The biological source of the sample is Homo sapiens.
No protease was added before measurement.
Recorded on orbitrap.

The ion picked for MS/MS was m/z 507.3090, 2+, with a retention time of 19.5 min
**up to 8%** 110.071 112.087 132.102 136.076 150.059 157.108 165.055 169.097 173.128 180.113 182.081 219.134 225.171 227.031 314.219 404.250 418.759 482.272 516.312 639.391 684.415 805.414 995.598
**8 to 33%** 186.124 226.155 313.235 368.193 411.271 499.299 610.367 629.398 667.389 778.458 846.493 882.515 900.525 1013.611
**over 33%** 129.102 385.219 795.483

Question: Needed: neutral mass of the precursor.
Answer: Using (m/z − 1.00728) × 2, the mass is 1012.603 Da.

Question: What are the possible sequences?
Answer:
- RLDPKGKSL [firm, 99%]

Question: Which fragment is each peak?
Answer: 385.219 [b3], 795.483 [b7], 1013.611 [prec], 186.124 [int(KG)], 610.367 [b5], 667.389 [b6], 368.193 [b3-NH3], 882.515 [b8], 411.271 [int(PKGK)], 226.155 [int(PK)], 629.398 [y6], 778.458 [b7-NH3], 219.134 [y2], 639.391 [a6], 404.250 [y4], 132.102 [y1], 112.087 [imm(R-NH3)], 314.219 [int(KGK)], 482.272 [b4]

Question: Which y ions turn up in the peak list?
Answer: y1, y2, y4 and y6.

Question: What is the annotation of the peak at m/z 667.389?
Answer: That peak, m/z 667.389, is b6: the first 6 residues (RLDPKG), charge 1+.